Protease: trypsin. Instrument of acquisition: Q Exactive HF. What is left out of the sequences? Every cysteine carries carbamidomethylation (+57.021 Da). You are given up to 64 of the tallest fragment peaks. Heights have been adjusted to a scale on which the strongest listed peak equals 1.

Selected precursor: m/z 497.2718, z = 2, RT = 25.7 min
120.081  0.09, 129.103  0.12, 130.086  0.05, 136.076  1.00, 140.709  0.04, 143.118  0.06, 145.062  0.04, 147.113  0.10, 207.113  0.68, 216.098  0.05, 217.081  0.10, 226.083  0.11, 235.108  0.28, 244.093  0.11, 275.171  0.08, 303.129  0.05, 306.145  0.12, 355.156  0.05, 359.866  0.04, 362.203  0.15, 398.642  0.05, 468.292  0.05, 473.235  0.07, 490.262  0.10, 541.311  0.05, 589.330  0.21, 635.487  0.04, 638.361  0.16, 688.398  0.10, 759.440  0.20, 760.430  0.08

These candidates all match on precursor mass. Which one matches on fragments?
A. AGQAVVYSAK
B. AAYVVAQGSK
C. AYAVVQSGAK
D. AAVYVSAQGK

The answer is C, AYAVVQSGAK. Matched b and y ions: 1 for A, 5 for B, 9 for C and 3 for D.

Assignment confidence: 99%
Interpreted peaks:
| m/z | ion |
|---|---|
| 129.103 | y1-H2O |
| 130.086 | y1-NH3 |
| 136.076 | imm Y |
| 145.062 | internal SG |
| 147.113 | y1 |
| 207.113 | a2 |
| 216.098 | internal QS |
| 235.108 | b2 |
| 275.171 | y3 |
| 306.145 | b3 |
| 362.203 | y4 |
| 473.235 | y5-NH3 |
| 490.262 | y5 |
| 589.330 | y6 |
| 688.398 | y7 |
| 759.440 | y8 |